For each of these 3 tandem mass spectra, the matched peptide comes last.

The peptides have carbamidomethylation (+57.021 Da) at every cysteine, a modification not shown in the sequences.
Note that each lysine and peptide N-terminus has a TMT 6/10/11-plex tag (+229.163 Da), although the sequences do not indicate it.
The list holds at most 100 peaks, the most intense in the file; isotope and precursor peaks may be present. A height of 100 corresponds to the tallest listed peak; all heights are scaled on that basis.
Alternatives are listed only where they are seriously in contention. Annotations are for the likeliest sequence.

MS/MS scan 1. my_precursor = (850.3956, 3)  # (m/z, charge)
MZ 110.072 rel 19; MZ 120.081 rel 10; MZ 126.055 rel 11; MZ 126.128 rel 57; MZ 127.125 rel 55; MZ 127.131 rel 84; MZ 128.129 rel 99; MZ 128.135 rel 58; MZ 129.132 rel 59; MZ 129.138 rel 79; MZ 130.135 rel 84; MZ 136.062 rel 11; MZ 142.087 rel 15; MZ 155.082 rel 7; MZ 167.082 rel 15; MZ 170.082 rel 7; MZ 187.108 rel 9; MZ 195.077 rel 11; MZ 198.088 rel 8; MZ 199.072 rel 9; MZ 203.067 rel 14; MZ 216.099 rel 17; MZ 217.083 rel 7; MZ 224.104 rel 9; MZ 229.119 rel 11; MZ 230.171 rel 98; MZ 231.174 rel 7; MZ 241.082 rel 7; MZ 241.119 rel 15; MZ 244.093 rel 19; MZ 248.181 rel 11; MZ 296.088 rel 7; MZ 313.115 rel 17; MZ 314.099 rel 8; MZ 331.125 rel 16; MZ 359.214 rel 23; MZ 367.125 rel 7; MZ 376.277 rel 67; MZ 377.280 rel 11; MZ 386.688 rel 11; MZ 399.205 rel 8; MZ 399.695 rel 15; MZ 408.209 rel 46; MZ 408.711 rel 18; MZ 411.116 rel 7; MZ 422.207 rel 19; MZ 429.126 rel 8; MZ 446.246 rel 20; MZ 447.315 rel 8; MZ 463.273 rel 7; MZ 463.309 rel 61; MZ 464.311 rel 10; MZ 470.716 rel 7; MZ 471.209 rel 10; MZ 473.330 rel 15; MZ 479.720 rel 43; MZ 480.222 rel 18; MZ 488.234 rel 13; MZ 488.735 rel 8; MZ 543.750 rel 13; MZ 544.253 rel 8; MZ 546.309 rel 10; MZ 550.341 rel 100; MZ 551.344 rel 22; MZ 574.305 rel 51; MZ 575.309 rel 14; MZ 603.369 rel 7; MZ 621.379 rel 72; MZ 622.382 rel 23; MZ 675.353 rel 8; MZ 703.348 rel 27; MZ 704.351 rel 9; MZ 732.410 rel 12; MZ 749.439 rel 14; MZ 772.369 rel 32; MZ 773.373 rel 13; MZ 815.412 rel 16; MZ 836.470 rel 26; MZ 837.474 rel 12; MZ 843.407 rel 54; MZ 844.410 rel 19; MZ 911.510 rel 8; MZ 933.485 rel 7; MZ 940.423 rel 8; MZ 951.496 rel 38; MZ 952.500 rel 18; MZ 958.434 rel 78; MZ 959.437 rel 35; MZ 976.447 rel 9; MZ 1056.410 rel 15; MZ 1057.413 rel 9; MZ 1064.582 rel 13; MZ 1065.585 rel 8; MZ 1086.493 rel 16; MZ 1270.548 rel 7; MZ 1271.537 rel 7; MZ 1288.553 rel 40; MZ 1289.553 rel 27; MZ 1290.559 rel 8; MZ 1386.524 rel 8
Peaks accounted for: 376.277: y1 | 463.309: y2 | 550.341: y3 | 621.379: y4 | 749.439: y5 | 836.470: y6 | 951.496: y7 | 1064.582: y8 | 359.214: b1 | 446.246: b2 | 574.305: b3 | 703.348: b4 | 1056.410: b7 | 1386.524: b10 | 603.369: y4-H2O | 732.410: y5-NH3 | 933.485: y7-H2O | 772.369: b5-H3PO4 | 843.407: b6-H3PO4 | 958.434: b7-H3PO4 | 1086.493: b8-H3PO4 | 1288.553: b10-H3PO4 | 546.309: a3 | 675.353: a4 | 198.088: int SQ-H2O | 203.067: int SD | 216.099: int SQ | 229.119: int ID | 244.093: int DQ | 313.115: int DQS-H2O | 331.125: int DQS | 230.171: whole tag | 126.128: reporter | 127.125: reporter | 127.131: reporter | 128.129: reporter | 128.135: reporter | 129.132: reporter | 129.138: reporter | 130.135: reporter | 231.174: whole tag+i | 377.280: y1+i | 464.311: y2+i | 551.344: y3+i | 575.309: b3+i | 622.382: y4+i | 704.351: b4+i | 773.373: b5-H3PO4+i | 837.474: y6+i | 844.410: b6-H3PO4+i | 952.500: y7+i | 959.437: b7-H3PO4+i | 1057.413: b7+i | 1065.585: y8+i | 1289.553: b10-H3PO4+i | 1290.559: b10-H3PO4+2i
Ranked matches: {"ESQES[+79.9663]ADQSDVIDSQASSK": "near certain"}

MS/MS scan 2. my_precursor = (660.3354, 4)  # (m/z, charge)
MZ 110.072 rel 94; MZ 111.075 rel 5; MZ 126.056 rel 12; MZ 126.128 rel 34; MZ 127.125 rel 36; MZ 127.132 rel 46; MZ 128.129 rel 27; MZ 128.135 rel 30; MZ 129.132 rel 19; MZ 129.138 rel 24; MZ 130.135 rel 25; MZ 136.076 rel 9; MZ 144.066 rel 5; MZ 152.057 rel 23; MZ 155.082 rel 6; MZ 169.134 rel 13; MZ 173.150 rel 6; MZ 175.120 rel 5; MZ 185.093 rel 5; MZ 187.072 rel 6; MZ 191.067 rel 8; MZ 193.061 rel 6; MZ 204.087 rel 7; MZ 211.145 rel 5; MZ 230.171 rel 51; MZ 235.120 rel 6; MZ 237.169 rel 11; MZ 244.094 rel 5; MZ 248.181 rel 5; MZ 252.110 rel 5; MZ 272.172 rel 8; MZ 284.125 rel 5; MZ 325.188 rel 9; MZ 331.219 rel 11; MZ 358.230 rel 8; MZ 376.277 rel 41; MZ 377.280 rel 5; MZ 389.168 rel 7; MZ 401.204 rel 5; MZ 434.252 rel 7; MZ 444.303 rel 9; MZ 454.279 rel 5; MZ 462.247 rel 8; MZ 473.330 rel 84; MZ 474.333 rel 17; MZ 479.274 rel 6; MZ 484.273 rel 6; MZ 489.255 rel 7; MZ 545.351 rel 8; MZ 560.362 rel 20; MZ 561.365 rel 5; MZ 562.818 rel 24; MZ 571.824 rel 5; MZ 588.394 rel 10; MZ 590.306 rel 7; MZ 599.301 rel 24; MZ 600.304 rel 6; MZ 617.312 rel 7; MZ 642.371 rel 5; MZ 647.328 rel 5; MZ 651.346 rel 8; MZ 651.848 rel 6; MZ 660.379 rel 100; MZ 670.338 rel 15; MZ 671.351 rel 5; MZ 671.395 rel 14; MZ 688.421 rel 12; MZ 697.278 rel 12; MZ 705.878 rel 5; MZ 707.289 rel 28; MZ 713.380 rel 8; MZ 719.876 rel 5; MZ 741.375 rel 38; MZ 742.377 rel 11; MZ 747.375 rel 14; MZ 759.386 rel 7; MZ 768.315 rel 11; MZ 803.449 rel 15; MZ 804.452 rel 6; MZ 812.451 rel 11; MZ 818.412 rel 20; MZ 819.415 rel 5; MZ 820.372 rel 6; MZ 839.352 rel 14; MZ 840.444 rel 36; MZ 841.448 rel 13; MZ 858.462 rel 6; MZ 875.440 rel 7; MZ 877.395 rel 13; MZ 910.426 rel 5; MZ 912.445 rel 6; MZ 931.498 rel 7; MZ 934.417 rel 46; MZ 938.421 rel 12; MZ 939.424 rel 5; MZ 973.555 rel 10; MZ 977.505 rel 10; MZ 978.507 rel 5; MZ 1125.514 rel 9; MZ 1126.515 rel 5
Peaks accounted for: 376.277: y1 | 473.330: y2 | 237.169: y2(2+) | 560.362: y3 | 688.421: y4 | 803.449: y5 | 973.555: y7 | 358.230: b1 | 697.278: b4 | 768.315: b5 | 839.352: b6 | 938.421: b7 | 272.172: y3-NH3(2+) | 671.395: y4-NH3 | 484.273: b3-H3PO4 | 599.301: b4-H3PO4 | 670.338: b5-H3PO4 | 741.375: b6-H3PO4 | 840.444: b7-H3PO4 | 977.505: b8-H3PO4 | 651.346: b11-H3PO4(2+) | 719.876: b12-H3PO4(2+) | 910.426: a7 | 185.093: int SP | 187.072: int DA | 211.145: int PL | 235.120: int HP | 244.094: int DQ | 252.110: int NH | 325.188: int PLN | 462.247: int HPLN | 590.306: int PLNHQ | 647.328: int PLNHQG | 110.072: imm H | 230.171: whole tag | 126.128: reporter | 127.125: reporter | 127.132: reporter | 128.129: reporter | 128.135: reporter | 129.132: reporter | 129.138: reporter | 130.135: reporter | 111.075: imm H+i | 377.280: y1+i | 474.333: y2+i | 561.365: y3+i | 600.304: b4-H3PO4+i | 651.848: b11-H3PO4(2+)+i | 671.351: b5-H3PO4+i | 742.377: b6-H3PO4+i | 804.452: y5+i | 841.448: b7-H3PO4+i | 939.424: b7+i | 978.507: b8-H3PO4+i
Ranked matches: {"QGS[+79.9663]DAAVHPLNHQGIDQSPK as its M+1 isotope": "very likely"}

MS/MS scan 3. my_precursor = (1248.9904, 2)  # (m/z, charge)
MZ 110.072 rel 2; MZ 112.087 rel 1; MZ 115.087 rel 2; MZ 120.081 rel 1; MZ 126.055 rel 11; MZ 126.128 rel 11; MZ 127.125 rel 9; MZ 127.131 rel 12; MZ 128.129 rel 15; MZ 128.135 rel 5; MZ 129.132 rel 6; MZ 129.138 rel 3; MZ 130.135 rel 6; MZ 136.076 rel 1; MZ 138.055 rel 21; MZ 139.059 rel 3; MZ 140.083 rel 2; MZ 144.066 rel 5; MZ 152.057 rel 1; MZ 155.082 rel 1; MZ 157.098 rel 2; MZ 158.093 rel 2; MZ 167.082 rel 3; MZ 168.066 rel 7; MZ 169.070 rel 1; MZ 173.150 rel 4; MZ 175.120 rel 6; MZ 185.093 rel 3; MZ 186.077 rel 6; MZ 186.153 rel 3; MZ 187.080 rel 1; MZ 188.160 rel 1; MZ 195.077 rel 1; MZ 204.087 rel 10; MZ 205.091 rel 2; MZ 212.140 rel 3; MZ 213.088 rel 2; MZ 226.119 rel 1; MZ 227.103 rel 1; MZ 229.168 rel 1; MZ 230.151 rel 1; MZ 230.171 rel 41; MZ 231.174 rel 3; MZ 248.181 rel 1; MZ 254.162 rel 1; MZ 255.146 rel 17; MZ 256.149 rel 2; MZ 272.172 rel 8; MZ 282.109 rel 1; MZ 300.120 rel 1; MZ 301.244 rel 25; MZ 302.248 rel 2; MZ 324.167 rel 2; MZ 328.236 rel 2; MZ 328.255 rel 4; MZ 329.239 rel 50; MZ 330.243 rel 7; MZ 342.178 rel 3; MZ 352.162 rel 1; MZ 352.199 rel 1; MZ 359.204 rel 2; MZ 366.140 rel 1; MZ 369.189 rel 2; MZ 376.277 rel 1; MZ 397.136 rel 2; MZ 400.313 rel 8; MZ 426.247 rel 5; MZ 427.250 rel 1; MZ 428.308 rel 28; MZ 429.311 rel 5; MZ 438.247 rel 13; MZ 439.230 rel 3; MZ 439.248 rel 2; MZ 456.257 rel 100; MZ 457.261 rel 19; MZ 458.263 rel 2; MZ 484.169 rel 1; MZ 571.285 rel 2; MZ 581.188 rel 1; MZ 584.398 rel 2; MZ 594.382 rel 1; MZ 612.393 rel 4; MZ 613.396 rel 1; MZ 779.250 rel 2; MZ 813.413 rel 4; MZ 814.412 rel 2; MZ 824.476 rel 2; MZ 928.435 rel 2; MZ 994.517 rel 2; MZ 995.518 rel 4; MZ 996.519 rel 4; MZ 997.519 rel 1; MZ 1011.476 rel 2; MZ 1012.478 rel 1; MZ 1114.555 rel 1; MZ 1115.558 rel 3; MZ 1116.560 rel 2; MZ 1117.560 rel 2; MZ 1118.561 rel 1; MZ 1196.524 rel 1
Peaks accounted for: 175.120: y1 | 272.172: y2 | 359.204: y3 | 456.257: y4 | 571.285: y5 | 813.413: y7 | 928.435: y8 | 329.239: b1 | 428.308: b2 | 612.393: b4 | 824.476: b6 | 158.093: y1-NH3 | 254.162: y2-H2O | 255.146: y2-NH3 | 342.178: y3-NH3 | 438.247: y4-H2O | 439.230: y4-NH3 | 1011.476: y9-H3PO4 | 594.382: b4-H2O | 301.244: a1 | 400.313: a2 | 584.398: a4 | 157.098: int PS-CO | 167.082: int PS-H2O | 185.093: int PS | 213.088: int PD | 282.109: int SPD-H2O | 300.120: int SPD | 112.087: imm R-NH3 | 230.171: whole tag | 126.128: reporter | 127.125: reporter | 127.131: reporter | 128.129: reporter | 128.135: reporter | 129.132: reporter | 129.138: reporter | 130.135: reporter | 231.174: whole tag+i | 256.149: y2-NH3+i | 302.248: a1+i | 330.243: b1+i | 429.311: b2+i | 439.248: y4-H2O+i | 457.261: y4+i | 458.263: y4+2i | 613.396: b4+i | 814.412: y7+i | 1012.478: y9-H3PO4+i
Ranked matches: {"VVPSPDS[+79.9663]DS[+79.9663]DT[+79.9663]DLEDPSPR": "very likely"}

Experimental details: Sampled organism(s): Mus musculus. The study examines signaling changes underlying beta-cell dysfunction in obese diabetic db/db mice and their recovery toward a normal phenotype when moved from a hyperglycemic to a euglycemic environment. Pancreatic islets from db/db and wild-type mice were profiled by TMT-based quantitative phosphoproteomics and sialylated N-glycopeptide proteomics.